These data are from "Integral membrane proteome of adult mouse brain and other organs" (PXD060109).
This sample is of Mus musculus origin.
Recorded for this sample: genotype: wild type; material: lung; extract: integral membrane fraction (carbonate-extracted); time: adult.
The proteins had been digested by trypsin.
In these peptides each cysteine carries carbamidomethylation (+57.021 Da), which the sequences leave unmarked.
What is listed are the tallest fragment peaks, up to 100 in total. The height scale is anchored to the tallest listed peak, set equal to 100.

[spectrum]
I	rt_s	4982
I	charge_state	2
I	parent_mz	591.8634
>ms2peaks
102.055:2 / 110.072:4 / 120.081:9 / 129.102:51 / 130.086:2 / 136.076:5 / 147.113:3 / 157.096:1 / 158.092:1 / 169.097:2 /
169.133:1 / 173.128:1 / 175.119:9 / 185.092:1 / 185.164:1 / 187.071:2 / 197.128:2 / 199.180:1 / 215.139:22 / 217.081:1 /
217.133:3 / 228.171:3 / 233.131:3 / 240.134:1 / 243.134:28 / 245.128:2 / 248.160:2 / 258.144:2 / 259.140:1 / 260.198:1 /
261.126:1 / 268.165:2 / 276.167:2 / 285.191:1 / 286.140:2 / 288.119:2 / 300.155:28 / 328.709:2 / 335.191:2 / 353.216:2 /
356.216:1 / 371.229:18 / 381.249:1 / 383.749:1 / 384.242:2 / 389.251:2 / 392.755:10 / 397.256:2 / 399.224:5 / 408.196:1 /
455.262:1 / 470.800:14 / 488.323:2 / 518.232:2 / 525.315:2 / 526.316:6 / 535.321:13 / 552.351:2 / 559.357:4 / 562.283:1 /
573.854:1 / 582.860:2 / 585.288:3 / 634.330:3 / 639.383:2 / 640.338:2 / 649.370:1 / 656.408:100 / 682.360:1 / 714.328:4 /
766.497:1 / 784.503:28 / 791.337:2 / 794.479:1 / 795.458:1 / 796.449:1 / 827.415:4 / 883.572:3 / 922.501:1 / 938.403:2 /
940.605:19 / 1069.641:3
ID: LEGVKPAVLTR (99%)
Elemental formula: C53H95N15O15 | Calculated monoisotopic mass: 1181.7132 Da | Error: -0.8 ppm | Bonds covered: 10 of 10 | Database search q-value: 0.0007 | Observed mass: 1181.712 Da | Residues the ladder does not order: none
Peak identities: 656.408 -> y6 | 129.102 -> internal GV-CO | 300.155 -> b3 | 243.134 -> b2 | 784.503 -> y7 | 215.139 -> a2 | 371.229 -> a4 | 470.800 -> y9 2+ | 535.321 -> y10 2+ | 392.755 -> y7 2+ | 175.119 -> y1 | 526.316 -> y10-H2O 2+ | 399.224 -> b4 | 559.357 -> y5 | 883.572 -> y8 | 228.171 -> internal VK | 1069.641 -> y10 | 328.709 -> y6 2+ | 639.383 -> y6-NH3 | 286.140 -> internal EGV | 268.165 -> internal PAV | 102.055 -> imm(E) | 389.251 -> y3 | 582.860 -> precursor-H2O 2+ | 187.071 -> internal EG | 384.242 -> y7-NH3 2+ | 169.097 -> internal PA | 276.167 -> y2 | 488.323 -> y4 | 259.140 -> y2-NH3 | 157.096 -> internal GV | 158.092 -> y1-NH3 | 766.497 -> y7-H2O | 285.191 -> internal GVK | 383.749 -> y7-H2O 2+ | 381.249 -> internal PAVL | 794.479 -> b8